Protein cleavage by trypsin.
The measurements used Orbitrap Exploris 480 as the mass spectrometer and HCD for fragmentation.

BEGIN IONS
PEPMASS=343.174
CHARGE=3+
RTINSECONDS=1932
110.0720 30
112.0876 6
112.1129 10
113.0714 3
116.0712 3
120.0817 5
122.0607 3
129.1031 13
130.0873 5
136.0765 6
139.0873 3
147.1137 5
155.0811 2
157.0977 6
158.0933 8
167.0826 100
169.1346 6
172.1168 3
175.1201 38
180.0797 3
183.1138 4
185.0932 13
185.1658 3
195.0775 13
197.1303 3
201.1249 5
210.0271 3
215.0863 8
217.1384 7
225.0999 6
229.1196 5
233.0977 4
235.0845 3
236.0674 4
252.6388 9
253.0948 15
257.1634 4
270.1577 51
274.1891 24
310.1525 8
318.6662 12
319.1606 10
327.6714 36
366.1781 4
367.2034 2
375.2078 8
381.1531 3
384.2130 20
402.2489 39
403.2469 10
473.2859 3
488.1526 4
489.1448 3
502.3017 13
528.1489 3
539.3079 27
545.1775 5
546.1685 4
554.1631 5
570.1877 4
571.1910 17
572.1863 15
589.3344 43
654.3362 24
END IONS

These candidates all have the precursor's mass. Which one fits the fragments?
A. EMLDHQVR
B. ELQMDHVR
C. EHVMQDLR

A, EMLDHQVR.

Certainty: 99%
Assigned peaks:
* 270.1577 = y4++
* 402.2489 = y3
* 175.1201 = y1
* 327.6714 = y5++
* 110.0720 = Imm-H
* 539.3079 = y4
* 274.1891 = y2
* 654.3362 = y5
* 384.2130 = y6++
* 253.0948 = internal-DH
* 318.6662 = y5-H2O++
* 319.1606 = y5-NH3++
* 375.2078 = y6-H2O++
* 158.0933 = y1-NH3
* 225.0999 = internal-DH-CO
* 112.0876 = Imm-R-NH3
* 201.1249 = internal-LD-CO
* 229.1196 = internal-LD
* 233.0977 = a2
* 366.1781 = internal-LDH
* 257.1634 = y2-NH3
* 381.1531 = internal-DHQ